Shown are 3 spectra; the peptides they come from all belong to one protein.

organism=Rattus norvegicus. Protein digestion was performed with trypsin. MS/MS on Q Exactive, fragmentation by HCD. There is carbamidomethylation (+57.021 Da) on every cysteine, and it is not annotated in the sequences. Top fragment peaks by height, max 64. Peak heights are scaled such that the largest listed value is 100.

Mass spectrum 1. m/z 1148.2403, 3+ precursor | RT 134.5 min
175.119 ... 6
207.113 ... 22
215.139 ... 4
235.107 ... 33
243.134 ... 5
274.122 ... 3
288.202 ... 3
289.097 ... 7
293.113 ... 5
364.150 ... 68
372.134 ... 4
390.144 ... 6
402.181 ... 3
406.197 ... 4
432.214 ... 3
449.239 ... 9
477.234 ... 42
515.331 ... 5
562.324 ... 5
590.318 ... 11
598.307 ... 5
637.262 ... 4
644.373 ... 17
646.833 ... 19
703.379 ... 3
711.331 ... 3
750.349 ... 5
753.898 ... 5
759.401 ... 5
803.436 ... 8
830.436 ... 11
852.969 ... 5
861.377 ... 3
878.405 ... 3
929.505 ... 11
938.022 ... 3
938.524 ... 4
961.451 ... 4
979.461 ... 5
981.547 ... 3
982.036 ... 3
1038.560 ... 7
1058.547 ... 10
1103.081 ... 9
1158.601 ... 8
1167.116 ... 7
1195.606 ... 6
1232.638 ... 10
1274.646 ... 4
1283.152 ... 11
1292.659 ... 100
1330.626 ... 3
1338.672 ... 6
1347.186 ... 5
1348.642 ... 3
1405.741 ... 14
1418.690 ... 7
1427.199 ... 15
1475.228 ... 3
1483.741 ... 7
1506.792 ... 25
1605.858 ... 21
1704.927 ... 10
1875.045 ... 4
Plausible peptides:
1) AYEIICQTMQENSGLVVTLPHEVADEQVLR: 99%
Assignments: 175.119: y1, 207.113: a2, 215.139: int. TL, 235.107: b2, 243.134: int. EI, 274.122: int. IC, 288.202: y2, 289.097: int. CQ, 293.113: int. YE, 364.150: b3, 372.134: int. CQT-18, 390.144: int. CQT, 402.181: int. ICQ, 406.197: int. YEI, 449.239: a4, 477.234: b4, 515.331: y4, 562.324: a5, 590.318: b5, 598.307: y10^2, 644.373: y5, 646.833: y11^2, 703.379: y12^2, 750.349: b6, 753.898: y13^2, 759.401: y6, 803.436: y14^2, 830.436: y7, 852.969: y15^2, 861.377: b7-17, 878.405: b7, 929.505: y8, 938.022: y17^2, 938.524: y17^2 13C, 961.451: b8-18, 979.461: b8, 1038.560: y19^2, 1058.547: y9, 1103.081: y20^2, 1158.601: y21-17^2, 1167.116: y21^2, 1195.606: y10, 1232.638: y22^2, 1274.646: y11-18, 1283.152: y23^2, 1292.659: y11, 1338.672: y24-17^2, 1347.186: y24^2, 1405.741: y12, 1418.690: y25-17^2, 1427.199: y25^2, 1475.228: y26-17^2, 1483.741: y26^2, 1506.792: y13, 1605.858: y14, 1704.927: y15, 1875.045: y17

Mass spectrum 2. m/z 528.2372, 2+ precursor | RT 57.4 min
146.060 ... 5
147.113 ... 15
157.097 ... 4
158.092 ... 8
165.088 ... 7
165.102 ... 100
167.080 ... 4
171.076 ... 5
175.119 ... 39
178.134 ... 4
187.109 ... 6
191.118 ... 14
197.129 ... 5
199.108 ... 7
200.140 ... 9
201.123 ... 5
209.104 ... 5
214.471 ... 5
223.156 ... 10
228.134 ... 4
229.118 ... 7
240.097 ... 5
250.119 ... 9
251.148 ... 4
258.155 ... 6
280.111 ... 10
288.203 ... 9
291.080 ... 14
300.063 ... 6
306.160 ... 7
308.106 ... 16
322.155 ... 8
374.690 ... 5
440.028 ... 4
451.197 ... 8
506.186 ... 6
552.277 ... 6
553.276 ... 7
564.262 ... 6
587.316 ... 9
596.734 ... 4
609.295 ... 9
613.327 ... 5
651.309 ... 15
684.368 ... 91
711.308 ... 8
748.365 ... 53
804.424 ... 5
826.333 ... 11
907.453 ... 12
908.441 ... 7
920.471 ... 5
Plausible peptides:
1) FCPSIEM[+15.9949]R: 99%
Assignments: 158.092: y1-17, 175.119: y1, 258.155: y2-64, 280.111: a2, 308.106: b2, 322.155: y2, 374.690: y6^2, 451.197: y3, 587.316: y5-64, 651.309: y5, 684.368: y6-64, 748.365: y6

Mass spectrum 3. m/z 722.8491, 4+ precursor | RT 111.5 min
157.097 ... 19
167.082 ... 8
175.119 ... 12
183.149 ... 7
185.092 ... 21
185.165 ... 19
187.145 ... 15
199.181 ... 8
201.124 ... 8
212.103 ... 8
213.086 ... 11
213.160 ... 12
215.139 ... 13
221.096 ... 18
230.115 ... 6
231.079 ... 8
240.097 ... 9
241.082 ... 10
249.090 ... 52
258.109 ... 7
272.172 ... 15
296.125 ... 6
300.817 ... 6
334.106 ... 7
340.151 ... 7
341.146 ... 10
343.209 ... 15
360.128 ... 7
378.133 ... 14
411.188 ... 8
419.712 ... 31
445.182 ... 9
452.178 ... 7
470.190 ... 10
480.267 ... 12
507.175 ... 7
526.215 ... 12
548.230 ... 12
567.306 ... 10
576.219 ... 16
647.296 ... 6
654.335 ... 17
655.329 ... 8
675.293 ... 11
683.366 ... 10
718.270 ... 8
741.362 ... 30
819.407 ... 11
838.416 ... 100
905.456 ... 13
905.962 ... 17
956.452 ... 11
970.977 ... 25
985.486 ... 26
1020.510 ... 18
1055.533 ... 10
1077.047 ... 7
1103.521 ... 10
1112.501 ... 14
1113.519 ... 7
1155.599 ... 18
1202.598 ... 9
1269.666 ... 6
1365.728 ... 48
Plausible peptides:
1) M[+15.9949]TEEQTLVMYSGHPLGLFPSSSHAPR: 99%
Assignments: 175.119: y1, 185.092: b2-64, 185.165: int. LV-28, 187.145: int. TL-28, 212.103: int. QT-18, 213.160: int. LV, 215.139: int. TL, 221.096: a2, 230.115: int. QT, 231.079: b2-18, 240.097: int. EQ-18, 249.090: b2, 258.109: int. EQ, 272.172: y2, 343.209: y3, 378.133: b3, 419.712: y8^2, 445.182: int. YSGH, 480.267: y4, 507.175: b4, 654.335: y6, 683.366: y13^2, 718.270: b6-18, 741.362: y7, 838.416: y8, 905.456: y17^2, 905.962: y17^2 13C, 970.977: y18^2, 985.486: y9, 1020.510: y19^2, 1077.047: y20^2, 1155.599: y11, 1365.728: y13

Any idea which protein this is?
Urocanate hydratase (Uroc1, D3ZIC2).

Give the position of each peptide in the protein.
FCPSIEMR (79-86), MTEEQTLVMYSGHPLGLFPSSSHAPR (148-173), AYEIICQTMQENSGLVVTLPHEVADEQVLR (642-671).

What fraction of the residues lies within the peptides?
Sequence coverage: 64/676 residues, 9%.